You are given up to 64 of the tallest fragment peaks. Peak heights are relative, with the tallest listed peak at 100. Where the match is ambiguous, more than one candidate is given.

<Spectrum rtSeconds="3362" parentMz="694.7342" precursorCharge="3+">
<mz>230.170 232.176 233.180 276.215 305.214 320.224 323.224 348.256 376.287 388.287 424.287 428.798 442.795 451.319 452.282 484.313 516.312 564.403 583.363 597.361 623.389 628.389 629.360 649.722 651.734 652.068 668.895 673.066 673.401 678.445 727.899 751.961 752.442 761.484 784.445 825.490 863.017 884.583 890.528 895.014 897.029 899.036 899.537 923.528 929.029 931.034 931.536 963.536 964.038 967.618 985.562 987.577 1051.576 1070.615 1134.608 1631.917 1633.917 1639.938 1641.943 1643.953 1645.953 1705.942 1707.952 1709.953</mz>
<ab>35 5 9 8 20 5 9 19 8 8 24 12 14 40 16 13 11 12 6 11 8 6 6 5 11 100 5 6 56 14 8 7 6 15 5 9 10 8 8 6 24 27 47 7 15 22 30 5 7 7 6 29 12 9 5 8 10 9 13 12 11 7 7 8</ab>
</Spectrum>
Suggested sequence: [TMTpro]-FK[TMTpro]M[Oxidation]PEM[Oxidation]NIK[TMTpro] [near certain, 99%]
Modified residues: a TMTpro tag on the N-terminus, a TMTpro tag on K2, oxidation on M3, oxidation on M6 and a TMTpro tag on K9 | Chemical formula: C75[13C]21H159N15[15N]6O24S2 | Calculated mass: 2081.1835 Da | Precursor mass error: -1.3 ppm | Protein match: Neuroblast differentiation-associated protein AHNAK (AHNAK, Q09666) | Taxon: Homo sapiens | Precursor neutral mass: 2081.181 Da
Peaks accounted for: y1 = 451.319, y2 = 564.403, y3 = 678.445, y6 = 1051.576, b1 = 452.282, b2 = 884.583, b2^2 = 442.795, b3^2 = 516.312, b5^2 = 629.360, y4-CH4SO = 761.484, y5-CH4SO = 890.528, y6-CH4SO = 987.577, y7-CH4SO = 1134.608, b3-CH4SO = 967.618, a1 = 424.287, prec-CH4SO^3 = 673.401, whole tag = 305.214

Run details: The origin of the sample is Homo sapiens. The protein sample was treated with trypsin for digestion. The measurements used Orbitrap Exploris 480 as the mass spectrometer and HCD for fragmentation.